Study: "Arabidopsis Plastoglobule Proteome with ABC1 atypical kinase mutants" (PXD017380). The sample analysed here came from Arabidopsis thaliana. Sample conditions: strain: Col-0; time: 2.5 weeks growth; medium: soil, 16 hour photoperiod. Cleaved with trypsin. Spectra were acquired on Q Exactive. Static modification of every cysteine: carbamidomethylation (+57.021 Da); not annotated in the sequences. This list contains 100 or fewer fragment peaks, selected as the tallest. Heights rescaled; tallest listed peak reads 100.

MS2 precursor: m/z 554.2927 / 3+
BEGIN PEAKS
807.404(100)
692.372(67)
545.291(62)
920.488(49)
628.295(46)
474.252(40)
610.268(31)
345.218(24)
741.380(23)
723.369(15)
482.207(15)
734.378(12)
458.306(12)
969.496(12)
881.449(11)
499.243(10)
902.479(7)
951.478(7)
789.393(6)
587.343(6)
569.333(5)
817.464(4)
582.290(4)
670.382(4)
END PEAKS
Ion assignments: y(3) +GLR at 345.218, y(6) +FAE at 692.372, y(7) +D at 807.404, y(8) +L at 920.488, b(4) at 499.243, b(5) +E at 628.295, b(6) +I at 741.380, b(8) +LD at 969.496, y(7)-H2O at 789.393, y(8)-H2O at 902.479, b(6)-H2O at 723.369, b(8)-H2O at 951.478
Shortlist:
- QLEQEILDFAEGLR, 90%
Elemental formula: C73H117N19O25 | Error: +5.7 ppm | Cleavages seen: 6 of 13 | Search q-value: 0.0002 | Residues whose order the peaks leave open: Q1-Q4, F9-E11, G12-R14